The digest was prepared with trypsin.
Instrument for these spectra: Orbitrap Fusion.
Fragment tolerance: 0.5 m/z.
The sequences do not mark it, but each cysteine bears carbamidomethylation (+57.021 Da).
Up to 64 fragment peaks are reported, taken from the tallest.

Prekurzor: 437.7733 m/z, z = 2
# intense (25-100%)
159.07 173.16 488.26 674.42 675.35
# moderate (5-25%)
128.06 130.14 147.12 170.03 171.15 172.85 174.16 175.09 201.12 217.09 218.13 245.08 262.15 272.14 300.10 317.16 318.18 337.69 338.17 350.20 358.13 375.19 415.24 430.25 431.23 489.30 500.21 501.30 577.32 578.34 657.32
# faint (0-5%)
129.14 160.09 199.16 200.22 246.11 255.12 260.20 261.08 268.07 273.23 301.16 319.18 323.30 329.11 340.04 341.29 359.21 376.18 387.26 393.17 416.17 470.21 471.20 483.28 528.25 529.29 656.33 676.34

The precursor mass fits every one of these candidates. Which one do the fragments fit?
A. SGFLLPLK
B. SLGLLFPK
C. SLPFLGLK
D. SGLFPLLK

Choose C, SLPFLGLK.

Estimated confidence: near certain, 99%
Fragment matches:
m/z 147.12: y1
m/z 260.20: y2
m/z 317.16: y3
m/z 430.25: y4
m/z 577.32: y5
m/z 674.42: y6
m/z 337.69: y6^2
m/z 201.12: b2
m/z 657.32: y6-NH3
m/z 173.16: a2